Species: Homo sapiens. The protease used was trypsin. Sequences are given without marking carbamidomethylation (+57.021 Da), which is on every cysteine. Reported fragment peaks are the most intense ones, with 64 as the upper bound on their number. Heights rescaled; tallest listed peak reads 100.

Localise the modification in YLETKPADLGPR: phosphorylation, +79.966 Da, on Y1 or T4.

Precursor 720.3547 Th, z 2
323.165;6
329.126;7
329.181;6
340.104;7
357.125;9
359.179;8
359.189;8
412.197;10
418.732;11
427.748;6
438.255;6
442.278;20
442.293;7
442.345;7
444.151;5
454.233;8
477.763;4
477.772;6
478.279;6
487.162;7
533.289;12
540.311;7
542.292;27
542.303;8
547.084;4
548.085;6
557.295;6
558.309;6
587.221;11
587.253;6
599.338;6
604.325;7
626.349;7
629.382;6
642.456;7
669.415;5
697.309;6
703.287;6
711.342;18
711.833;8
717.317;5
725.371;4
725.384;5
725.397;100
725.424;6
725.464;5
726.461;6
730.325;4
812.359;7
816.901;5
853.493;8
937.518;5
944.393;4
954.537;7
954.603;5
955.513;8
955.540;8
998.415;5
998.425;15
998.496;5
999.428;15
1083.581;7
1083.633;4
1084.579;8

Y1 accounts for b2 at 357.125, y10++ at 542.292 and y10 at 1083.581, which T4 cannot do. The modification is on Y1: Y(ph)LETKPADLGPR.

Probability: 99%
Identified fragments:
m/z 329.126: a2
m/z 357.125: b2
m/z 418.732: y8-NH3++
m/z 442.278: y4
m/z 454.233: internal-PADLG
m/z 477.772: y9++
m/z 533.289: y10-H2O++
m/z 542.292: y10++
m/z 587.221: b4
m/z 711.342: parent-H2O++
m/z 711.833: parent-NH3++
m/z 725.397: y7
m/z 812.359: b6
m/z 853.493: y8
m/z 937.518: y9-NH3
m/z 954.537: y9
m/z 955.540: y9 13C
m/z 998.425: b8
m/z 999.428: b8 13C
m/z 1083.581: y10
m/z 1084.579: y10 13C